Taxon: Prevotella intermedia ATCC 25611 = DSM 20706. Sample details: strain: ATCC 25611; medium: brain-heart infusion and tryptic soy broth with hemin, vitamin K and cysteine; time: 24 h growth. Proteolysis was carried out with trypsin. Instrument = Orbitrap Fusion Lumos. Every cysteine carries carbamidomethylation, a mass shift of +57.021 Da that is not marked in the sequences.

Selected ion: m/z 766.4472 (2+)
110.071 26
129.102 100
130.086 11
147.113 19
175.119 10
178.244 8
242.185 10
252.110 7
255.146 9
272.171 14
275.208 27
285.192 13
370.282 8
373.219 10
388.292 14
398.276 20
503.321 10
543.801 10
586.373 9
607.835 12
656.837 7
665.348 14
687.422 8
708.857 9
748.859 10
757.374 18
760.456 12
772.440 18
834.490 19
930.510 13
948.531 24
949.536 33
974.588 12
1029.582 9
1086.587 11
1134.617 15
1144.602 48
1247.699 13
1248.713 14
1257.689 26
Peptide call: KGVLCTITGVDIKK
Estimated confidence: near certain
Molecular formula: C67H122N18O20S
Precursor error: -0.3 ppm
Species: Prevotella intermedia
Measured neutral mass: 1530.880 Da
Assignments: [(147.113, "y1"), (275.208, "y2"), (388.292, "y3"), (503.321, "y4"), (760.456, "y7"), (974.588, "y9"), (1134.617, "y10"), (1247.699, "y11"), (285.192, "b3"), (398.276, "b4"), (772.440, "b7"), (930.510, "b9"), (1029.582, "b10"), (1144.602, "b11"), (1257.689, "b12"), (129.102, "y1-H2O"), (130.086, "y1-NH3"), (370.282, "y3-H2O"), (242.185, "internal-IK"), (1248.713, "y11 isotope")]